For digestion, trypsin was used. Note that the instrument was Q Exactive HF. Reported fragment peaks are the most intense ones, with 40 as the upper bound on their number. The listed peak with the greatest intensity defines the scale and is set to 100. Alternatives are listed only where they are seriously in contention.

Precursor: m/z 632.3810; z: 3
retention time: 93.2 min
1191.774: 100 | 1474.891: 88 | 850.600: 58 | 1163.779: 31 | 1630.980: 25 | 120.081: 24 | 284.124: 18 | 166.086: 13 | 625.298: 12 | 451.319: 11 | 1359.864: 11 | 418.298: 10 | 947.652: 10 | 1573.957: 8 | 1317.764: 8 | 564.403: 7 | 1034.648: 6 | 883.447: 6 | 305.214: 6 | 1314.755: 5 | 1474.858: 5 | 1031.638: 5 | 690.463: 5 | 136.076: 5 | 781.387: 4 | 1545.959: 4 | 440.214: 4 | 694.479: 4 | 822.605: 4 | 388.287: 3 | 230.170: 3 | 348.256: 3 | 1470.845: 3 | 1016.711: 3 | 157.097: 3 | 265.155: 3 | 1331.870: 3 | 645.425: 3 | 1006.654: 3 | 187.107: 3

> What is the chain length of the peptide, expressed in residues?
Its length is 12 residues.

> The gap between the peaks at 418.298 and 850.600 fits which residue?
The match is lysine (K) with a TMTpro tag: gap 432.302, residue mass 432.302.

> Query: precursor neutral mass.
That works out to 1894.121 Da: (m/z − 1.00728) × 3.

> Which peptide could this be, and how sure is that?
[TMTpro]-LK[TMTpro]PPFPADVGVF - very high, 99%

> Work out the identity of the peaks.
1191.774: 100 b5 | 1474.891: 88 b8 | 850.600: 58 b2 | 1163.779: 31 a5 | 1630.980: 25 b10 | 120.081: 24 Imm-F | 284.124: 18 internal-PAD | 166.086: 13 y1 | 625.298: 12 internal-PPFPAD | 451.319: 11 none | 1359.864: 11 b7 | 418.298: 10 b1 | 947.652: 10 b3 | 1573.957: 8 b9 | 1317.764: 8 none | 564.403: 7 none | 1034.648: 6 none | 883.447: 6 none | 305.214: 6 whole tag | 1314.755: 5 none | 1474.858: 5 none | 1031.638: 5 none | 690.463: 5 none | 136.076: 5 none | 781.387: 4 none | 1545.959: 4 a9 | 440.214: 4 internal-PADVG | 694.479: 4 none | 822.605: 4 a2 | 388.287: 3 none | 230.170: 3 none | 348.256: 3 none | 1470.845: 3 none | 1016.711: 3 none | 157.097: 3 internal-VG | 265.155: 3 y2 | 1331.870: 3 a7 | 645.425: 3 none | 1006.654: 3 none | 187.107: 3 none